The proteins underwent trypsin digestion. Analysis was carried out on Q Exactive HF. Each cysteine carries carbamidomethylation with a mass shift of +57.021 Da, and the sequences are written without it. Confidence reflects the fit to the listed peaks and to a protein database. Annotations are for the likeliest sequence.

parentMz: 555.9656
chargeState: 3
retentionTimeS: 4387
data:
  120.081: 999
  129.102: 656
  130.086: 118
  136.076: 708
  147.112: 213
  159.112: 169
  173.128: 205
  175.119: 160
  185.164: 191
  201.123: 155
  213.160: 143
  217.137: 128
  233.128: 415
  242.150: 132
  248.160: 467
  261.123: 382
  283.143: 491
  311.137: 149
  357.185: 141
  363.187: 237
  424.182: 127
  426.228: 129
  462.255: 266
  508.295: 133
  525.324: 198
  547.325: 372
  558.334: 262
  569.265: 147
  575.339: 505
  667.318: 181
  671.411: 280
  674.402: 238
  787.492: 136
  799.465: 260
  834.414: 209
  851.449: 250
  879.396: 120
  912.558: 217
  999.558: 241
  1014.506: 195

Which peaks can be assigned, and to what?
{"y1": 147.112, "y2": 248.160, "y3": 363.187, "y4": 462.255, "y5": 575.339, "y6": 674.402, "y7": 787.492, "y9": 999.558, "b2": 311.137, "b5": 667.318, "b7": 879.396, "y1-H2O": 129.102, "y1-NH3": 130.086, "a2": 283.143, "LV-CO internal": 185.164, "LV internal": 213.160, "NKN internal": 357.185, "imm. F": 120.081, "imm. Y": 136.076}

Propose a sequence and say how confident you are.
FYNKNPDLVLVDTK (99%)

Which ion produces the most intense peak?
m/z 120.081 is assigned as imm. F, that is, the immonium ion of phenylalanine.